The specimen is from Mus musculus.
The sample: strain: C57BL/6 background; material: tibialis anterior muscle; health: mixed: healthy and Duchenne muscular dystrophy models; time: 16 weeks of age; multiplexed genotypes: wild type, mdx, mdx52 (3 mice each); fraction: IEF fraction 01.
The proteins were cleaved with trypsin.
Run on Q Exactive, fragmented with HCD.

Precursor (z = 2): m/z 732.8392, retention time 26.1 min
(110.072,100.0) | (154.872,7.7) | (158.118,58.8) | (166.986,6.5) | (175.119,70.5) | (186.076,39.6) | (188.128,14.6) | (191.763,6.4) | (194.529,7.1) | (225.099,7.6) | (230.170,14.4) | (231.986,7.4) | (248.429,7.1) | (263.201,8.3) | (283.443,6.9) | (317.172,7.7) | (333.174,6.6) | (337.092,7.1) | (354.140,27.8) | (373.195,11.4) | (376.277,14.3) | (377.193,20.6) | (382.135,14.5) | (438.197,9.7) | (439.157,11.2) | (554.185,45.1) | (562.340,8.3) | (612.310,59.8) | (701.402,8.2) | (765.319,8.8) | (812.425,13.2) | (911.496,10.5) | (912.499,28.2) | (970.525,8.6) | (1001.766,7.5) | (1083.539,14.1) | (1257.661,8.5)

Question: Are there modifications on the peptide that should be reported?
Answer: Reportable modification: yes; acetylation on the N-terminus.

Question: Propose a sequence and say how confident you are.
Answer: (+42.01)-SDHGDVSLPPQDR
Conf.: 0.99

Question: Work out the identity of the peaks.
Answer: y1 175.119; y5 612.310; y7 812.425; y8 911.496; y10 1083.539; b3 382.135; b4 439.157; b5 554.185; a3 354.140; int PPQD 438.197; imm. H 110.072